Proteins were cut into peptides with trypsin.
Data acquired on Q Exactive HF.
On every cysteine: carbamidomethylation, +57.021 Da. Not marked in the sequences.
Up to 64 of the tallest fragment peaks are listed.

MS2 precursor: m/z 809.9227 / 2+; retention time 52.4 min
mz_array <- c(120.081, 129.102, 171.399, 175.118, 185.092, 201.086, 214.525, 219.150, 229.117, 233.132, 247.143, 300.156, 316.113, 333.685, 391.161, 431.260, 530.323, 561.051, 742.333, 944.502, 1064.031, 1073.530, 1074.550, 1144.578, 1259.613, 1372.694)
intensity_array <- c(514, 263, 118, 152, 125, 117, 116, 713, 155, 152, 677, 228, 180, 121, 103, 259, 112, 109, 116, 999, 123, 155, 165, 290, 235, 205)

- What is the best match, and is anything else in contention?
  FVIDAEPSETVGQVK [confident, 99%]

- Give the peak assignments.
  120.081 is imm F, 129.102 is y1-H2O, 185.092 is internal-PS, 201.086 is internal-AE, 219.150 is a2, 229.117 is internal-ID, 247.143 is b2, 300.156 is internal-IDA, 316.113 is internal-DAE, 431.260 is y4, 530.323 is y5, 944.502 is y9, 1073.530 is y10, 1144.578 is y11, 1259.613 is y12, 1372.694 is y13

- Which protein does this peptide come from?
  UV excision repair protein RAD23 (ASPBRDRAFT_209944, A0A1L9UAL6), residues 13 to 27.

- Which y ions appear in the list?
  y4, y5, y9, y10, y11, y12 and y13.

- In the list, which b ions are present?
  b2.